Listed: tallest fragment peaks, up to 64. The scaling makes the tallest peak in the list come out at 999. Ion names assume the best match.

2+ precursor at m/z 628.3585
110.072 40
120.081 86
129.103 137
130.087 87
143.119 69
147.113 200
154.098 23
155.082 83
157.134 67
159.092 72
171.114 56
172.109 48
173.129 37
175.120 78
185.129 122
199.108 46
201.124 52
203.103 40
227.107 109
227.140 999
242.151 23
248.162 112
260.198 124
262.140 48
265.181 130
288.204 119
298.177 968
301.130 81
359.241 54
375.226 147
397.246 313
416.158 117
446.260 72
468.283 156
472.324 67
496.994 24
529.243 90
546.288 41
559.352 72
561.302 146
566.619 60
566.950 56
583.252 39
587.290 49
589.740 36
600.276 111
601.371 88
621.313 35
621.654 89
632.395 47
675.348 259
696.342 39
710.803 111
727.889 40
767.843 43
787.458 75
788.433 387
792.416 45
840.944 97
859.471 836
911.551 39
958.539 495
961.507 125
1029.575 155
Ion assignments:
m/z 129.103: y1-H2O
m/z 130.087: y1-NH3
m/z 143.119: internal AV-CO
m/z 147.113: y1
m/z 157.134: internal LA-CO
m/z 159.092: immonium W
m/z 171.114: internal AV
m/z 185.129: internal LA
m/z 227.140: b2
m/z 242.151: internal AVA
m/z 260.198: y2
m/z 298.177: b3
m/z 301.130: internal NW
m/z 375.226: y3
m/z 397.246: b4
m/z 416.158: internal NWD
m/z 468.283: b5
m/z 529.243: internal LNWD
m/z 561.302: y4
m/z 675.348: y5
m/z 788.433: y6
m/z 859.471: y7
m/z 958.539: y8
m/z 1029.575: y9
Putative peptide: (ac)-ALAVALNWDIK [99%]
Formula: C59H94N14O16; Theoretical neutral mass: 1254.6972 Da; Precursor error: +4.2 ppm; Bonds covered: 9 of 10; Organism: Homo sapiens; Measured neutral mass: 1254.702 Da; Order not fixed by the main ion series: A1-L2

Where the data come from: Taxon: Homo sapiens. Digest: trypsin. Peptide fragmentation: HCD.